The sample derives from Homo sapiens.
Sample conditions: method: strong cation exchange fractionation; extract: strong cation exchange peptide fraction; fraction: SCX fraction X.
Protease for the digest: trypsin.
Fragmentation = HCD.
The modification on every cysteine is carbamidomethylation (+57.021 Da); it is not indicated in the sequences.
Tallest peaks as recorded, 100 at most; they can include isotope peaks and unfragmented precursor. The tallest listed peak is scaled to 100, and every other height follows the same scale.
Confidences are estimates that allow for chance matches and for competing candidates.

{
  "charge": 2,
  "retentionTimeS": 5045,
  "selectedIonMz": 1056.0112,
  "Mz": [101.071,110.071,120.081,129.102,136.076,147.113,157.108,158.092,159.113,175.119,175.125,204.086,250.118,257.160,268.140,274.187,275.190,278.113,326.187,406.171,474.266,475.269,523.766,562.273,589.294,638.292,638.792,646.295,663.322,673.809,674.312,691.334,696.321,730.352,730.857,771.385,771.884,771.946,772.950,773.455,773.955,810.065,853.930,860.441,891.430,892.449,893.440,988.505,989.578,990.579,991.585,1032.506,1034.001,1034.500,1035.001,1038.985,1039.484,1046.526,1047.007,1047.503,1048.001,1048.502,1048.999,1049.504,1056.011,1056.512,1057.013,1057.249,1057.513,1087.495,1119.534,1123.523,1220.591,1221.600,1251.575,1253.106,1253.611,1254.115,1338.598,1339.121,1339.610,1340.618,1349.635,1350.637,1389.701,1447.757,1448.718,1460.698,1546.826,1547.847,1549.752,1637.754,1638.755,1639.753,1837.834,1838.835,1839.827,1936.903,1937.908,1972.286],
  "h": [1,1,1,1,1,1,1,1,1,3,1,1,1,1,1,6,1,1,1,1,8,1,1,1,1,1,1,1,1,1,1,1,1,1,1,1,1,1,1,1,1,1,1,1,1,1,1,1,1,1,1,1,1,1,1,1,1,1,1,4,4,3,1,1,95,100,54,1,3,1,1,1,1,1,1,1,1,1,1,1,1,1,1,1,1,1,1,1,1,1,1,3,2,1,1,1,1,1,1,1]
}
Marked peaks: 1056.512 precursor^2 13C | 1056.011 precursor^2 | 1057.013 precursor^2 13C2 | 474.266 y4 | 274.187 y2 | 1048.001 precursor-17^2 13C | 1047.503 precursor-17^2 | 1057.513 precursor^2 13C3 | 1637.754 b14 | 175.119 y1 | 1048.502 precursor-17^2 13C2 | 1638.755 b14 13C | 475.269 y4 13C | 1047.007 precursor-18^2 | 891.430 b7 | 1837.834 b16 | 1838.835 b16 13C | 1639.753 b14 13C2 | 1220.591 y11 | 1048.999 precursor-17^2 13C3 | 562.273 b4 | 257.160 y2-17 | 1549.752 y14 | 589.294 y5 | 1221.600 y11 13C | 136.076 immonium Y | 250.118 a2 | 988.505 y9 | 275.190 y2 13C | 158.092 y1-17 | 1839.827 b16 13C2 | 1349.635 y12 | 1937.908 b17 13C | 1350.637 y12 13C | 157.108 y1-18 | 1936.903 b17 | 1251.575 b10 | 101.071 immonium Q | 1338.598 b11 | 663.322 b5 | 406.171 b3 | 860.441 y8 | 278.113 b2 | 646.295 b5-17 | 1123.523 b9 | 1119.534 y10 | 696.321 b12-18^2
Sequence: NYQRTVETMQSALDAEVR
Reliability: 99%
Modified residues: none; Chemical formula: C87H143N27O32S; Error: -1.6 ppm; Intensity explained: 94%; Backbone bonds with an ion: 14 of 17; Species: Homo sapiens; Precursor neutral mass: 2110.008 Da